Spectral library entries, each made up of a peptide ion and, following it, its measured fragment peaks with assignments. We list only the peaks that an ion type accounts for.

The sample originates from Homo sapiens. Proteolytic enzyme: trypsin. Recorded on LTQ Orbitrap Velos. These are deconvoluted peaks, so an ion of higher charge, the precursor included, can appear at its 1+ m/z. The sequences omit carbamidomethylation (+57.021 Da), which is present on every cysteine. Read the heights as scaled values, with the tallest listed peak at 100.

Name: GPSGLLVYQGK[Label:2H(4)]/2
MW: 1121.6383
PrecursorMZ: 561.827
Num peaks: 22
208.156 5 y2
224.102 5 b3-H2O
242.119 7 b3
336.228 9 y3
384.216 14 a5
394.201 23 b5-H2O
412.217 34 b5
475.772 23 y9-H2O++
499.282 70 y4
525.301 42 b6
596.367 13 a7
598.348 68 y5
606.353 14 b7-H2O
624.370 42 b7
711.434 100 y6
769.434 4 b8-H2O
787.420 13 b8
788.436 5 b8 isotope
824.486 13 y7
881.519 24 y8
915.468 15 b9
968.535 23 y9
Reliability: 99%